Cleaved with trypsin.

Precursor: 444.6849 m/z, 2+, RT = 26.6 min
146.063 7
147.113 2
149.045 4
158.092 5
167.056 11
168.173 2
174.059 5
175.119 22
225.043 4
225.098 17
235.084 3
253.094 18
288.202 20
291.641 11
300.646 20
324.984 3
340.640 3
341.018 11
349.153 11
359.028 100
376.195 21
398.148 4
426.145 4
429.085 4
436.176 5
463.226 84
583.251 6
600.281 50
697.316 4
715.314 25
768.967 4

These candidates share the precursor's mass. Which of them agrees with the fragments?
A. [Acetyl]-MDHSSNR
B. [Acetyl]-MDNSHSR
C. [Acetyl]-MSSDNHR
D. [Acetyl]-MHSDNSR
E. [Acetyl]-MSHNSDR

Which one? A, [Acetyl]-MDHSSNR. Ion matches (b and y): 8 for A, 5 for B, 3 for C, 5 for D and 4 for E.

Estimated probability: 0.99
Fragment assignments:
y_1	175.119
y_3	376.195
y_4	463.226
y_5	600.281
y_5(2+)	300.646
y_6	715.314
b_1	174.059
b_3	426.145
y_1-NH3	158.092
y_5-H2O(2+)	291.641
y_6-H2O(2+)	349.153
a_1	146.063
a_3	398.148
prec-NH3(2+)	436.176
int(HS)	225.098
int(DH)	253.094